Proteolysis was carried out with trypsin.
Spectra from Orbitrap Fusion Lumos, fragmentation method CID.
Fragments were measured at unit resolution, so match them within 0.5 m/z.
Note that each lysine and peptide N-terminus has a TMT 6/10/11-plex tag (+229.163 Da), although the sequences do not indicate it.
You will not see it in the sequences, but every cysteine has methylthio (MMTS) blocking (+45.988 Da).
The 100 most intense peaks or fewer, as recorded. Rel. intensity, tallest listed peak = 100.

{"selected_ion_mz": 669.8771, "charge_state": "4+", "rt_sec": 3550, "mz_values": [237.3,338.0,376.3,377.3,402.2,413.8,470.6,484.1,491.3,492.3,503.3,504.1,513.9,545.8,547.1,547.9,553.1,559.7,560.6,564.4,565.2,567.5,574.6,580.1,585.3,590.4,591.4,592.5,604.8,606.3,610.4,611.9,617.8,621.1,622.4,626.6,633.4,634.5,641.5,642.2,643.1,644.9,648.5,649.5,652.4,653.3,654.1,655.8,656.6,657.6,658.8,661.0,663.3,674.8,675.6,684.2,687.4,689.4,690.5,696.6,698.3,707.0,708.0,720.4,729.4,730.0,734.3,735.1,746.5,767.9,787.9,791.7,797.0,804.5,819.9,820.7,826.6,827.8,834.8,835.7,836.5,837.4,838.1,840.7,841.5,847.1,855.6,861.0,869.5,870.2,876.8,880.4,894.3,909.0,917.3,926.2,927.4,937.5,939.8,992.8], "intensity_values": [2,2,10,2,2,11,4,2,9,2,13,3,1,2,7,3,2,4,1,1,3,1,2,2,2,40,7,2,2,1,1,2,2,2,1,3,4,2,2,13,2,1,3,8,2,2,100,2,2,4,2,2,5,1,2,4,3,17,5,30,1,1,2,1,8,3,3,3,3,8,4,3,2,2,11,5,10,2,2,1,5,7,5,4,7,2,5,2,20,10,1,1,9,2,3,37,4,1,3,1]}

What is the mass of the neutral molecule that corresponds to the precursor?
(m/z − 1.00728) × 4 = 2675.479 Da.

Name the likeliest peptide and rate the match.
SKESDIM[+15.9949]TTNGVIHVVDK
Confidence in the match: 99%
Runners-up: none in contention

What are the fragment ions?
y1 376.3; y1 13C 377.3; y5(2+) 413.8; y2 491.3; y2 13C 492.3; b5(2+) 503.3; y3 590.4; y3 13C 591.4; b7(2+) 633.4; y4 689.4; y4 13C 690.5; b15(3+) 696.6; b17(3+) 767.9; b11(2+) 819.9; y5 826.6; y5 13C 827.8; y13(2+) 836.5; b12(2+) 869.5; y14(2+) 894.3; b13(2+) 926.2

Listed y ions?
y1, y2, y3, y4, y5, y13 and y14.

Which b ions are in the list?
b5, b7, b11, b12, b13, b15 and b17.

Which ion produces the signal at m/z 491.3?
m/z 491.3: y2, the last 2 residues (DK), charge 1+.

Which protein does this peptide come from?
Periostin (POSTN, Q15063), residues 609 to 626.